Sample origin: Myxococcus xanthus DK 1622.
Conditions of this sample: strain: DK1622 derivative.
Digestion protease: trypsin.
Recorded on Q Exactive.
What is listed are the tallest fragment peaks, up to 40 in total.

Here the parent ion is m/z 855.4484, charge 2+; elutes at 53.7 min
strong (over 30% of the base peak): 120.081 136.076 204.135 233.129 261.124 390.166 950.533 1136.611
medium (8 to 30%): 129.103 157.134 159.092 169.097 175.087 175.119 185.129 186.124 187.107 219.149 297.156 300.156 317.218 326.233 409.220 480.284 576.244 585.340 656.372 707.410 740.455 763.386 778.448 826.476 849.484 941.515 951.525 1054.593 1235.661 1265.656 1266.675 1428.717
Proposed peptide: LAPYEWTAANLYIGK
Match confidence: near certain
Modified residues: none
Chemical formula: C82H120N18O22
Theoretical neutral mass: 1708.8825 Da
Precursor mass error: -0.1 ppm
Organism: Myxococcus xanthus
Explained peaks: {"129.10": "y1-H2O", "136.08": "Y immonium", "157.13": "a2", "159.09": "W immonium", "185.13": "b2", "186.12": "y2-H2O", "187.11": "y2-NH3", "204.14": "y2", "317.22": "y3", "390.17": "int PYE", "480.28": "y4", "576.24": "int PYEW", "707.41": "y6", "763.39": "y13 2+", "778.45": "y7", "849.48": "y8", "950.53": "y9", "1136.61": "y10", "1265.66": "y11", "1428.72": "y12"}